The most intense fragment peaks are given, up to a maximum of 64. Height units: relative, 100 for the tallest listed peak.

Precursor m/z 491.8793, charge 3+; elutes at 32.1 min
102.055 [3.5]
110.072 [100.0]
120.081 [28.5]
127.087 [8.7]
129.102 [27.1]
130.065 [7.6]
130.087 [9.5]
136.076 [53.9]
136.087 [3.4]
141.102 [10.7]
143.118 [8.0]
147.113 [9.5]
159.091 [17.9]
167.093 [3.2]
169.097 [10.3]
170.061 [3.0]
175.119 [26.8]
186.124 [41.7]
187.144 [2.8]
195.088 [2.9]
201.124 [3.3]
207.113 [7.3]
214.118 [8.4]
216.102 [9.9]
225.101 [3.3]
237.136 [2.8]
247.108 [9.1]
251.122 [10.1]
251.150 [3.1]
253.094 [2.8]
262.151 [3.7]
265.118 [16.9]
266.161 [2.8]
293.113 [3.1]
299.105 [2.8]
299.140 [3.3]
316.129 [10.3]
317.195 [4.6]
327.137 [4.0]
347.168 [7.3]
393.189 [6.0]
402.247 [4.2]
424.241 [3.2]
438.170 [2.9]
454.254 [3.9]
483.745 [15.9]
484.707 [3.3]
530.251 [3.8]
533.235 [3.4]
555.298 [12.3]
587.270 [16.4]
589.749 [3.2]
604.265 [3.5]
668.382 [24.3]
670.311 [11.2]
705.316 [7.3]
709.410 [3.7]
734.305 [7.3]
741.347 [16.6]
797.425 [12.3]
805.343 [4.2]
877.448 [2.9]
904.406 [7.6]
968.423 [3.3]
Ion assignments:
m/z 102.055: Imm-E
m/z 110.072: Imm-H
m/z 136.076: Imm-Y
m/z 167.093: int. GH-CO
m/z 175.119: y(1)
m/z 186.124: a(2)
m/z 195.088: int. GH
m/z 214.118: b(2)
m/z 262.151: y(2)
m/z 265.118: int. EY-CO
m/z 293.113: int. EY
m/z 393.189: y(3)
m/z 484.707: y(8)++
m/z 530.251: y(4)
m/z 587.270: y(5)
m/z 670.311: y(6)-CH4SO
m/z 734.305: y(6)
m/z 741.347: y(7)-CH4SO
m/z 805.343: y(7)
m/z 904.406: y(8)-CH4SO
Leading candidate: NVEYYAM[+15.9949]GHMSR, secure, 99%
Calculated mass: 1472.6177 Da; Mass error: -1.1 ppm; Measured neutral mass: 1472.616 Da; Residues the ladder does not order: N1-V2, E3-Y4
Likely also present: WELTHAAR, charge 2, m/z 492.26; its peaks: b(2) 316.129, y(3) 317.195, y(4) 454.254, y(5) 555.298, y(6) 668.382, y(7) 797.425

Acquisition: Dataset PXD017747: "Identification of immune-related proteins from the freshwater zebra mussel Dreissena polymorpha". Sample: Dreissena polymorpha. Enzyme used for proteolysis: trypsin. What were the spectra measured on? Q Exactive HF.